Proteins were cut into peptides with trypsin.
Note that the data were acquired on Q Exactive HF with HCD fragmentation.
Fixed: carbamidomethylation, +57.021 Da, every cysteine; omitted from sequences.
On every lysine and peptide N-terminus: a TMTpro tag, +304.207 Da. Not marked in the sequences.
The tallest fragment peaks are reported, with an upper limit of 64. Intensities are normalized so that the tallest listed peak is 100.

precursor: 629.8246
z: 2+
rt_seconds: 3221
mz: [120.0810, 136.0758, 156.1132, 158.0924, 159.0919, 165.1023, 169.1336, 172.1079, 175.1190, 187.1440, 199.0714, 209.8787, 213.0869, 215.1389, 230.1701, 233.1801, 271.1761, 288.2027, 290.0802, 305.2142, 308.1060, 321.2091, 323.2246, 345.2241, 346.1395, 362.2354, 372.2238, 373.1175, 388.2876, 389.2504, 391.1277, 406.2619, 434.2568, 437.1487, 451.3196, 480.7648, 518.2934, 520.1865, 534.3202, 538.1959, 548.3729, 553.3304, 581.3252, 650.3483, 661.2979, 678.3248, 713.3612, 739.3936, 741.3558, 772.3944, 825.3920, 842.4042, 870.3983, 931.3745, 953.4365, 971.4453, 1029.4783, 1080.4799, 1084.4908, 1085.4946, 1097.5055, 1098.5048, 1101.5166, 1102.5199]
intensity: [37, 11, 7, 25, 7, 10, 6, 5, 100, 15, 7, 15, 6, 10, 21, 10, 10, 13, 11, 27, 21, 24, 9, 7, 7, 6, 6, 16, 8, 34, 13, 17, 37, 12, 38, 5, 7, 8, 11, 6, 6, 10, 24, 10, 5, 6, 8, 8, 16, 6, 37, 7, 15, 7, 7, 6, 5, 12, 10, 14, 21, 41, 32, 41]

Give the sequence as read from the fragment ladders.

Precursor neutral mass is 1257.635 Da (m/z 629.8246, charge state 2+).

From a start of water plus a proton (19.018), the y ions read from the C-terminal end:
y1 175.1190: +156.1012 = R
y2 288.2027: +113.0837 = L/I
y3 389.2504: +101.0477 = T
y4 518.2934: +129.0430 = E
y5 678.3248: +160.0314 = C(+57.02)
y6 825.3920: +147.0672 = F
Whole peptide (MH+) minus the last y ion: 433.25 = E with the terminal +304.21

Take a proton (1.007) as the start and read the b series from the N-terminus:
b1 434.2568: +433.2495 = E with the terminal +304.21
b2 581.3252: +147.0684 = F
b3 741.3558: +160.0306 = C(+57.02)
b4 870.3983: +129.0425 = E
b5 971.4453: +101.0470 = T
How far from the last b ion to MH+ minus water? 269.19 = a gap consistent with L/I + R

With a calculated mass of 1257.635 Da, EFCETLR is the matched peptide. The steps do not tell L from I, so the letters chosen there are not shown by the ladders.

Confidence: 99%
Matched peaks: {"F immonium": 120.0810, "y1-NH3+": 158.0924, "y1+": 175.1190, "int TL-CO": 187.1440, "int TL": 215.1389, "y2-NH3+": 271.1761, "y2+": 288.2027, "int CE": 290.0802, "whole tag": 305.2142, "int FC": 308.1060, "y3-NH3+": 372.2238, "int CET-H2O": 373.1175, "y3+": 389.2504, "int CET": 391.1277, "a1+": 406.2619, "b1+": 434.2568, "int FCE": 437.1487, "y4+": 518.2934, "int FCET": 538.1959, "a2+": 553.3304, "b2+": 581.3252, "y5-NH3+": 661.2979, "y5+": 678.3248, "a3+": 713.3612, "b3+": 741.3558, "y6+": 825.3920, "a4+": 842.4042, "b4+": 870.3983, "b5-H2O+": 953.4365, "b5+": 971.4453}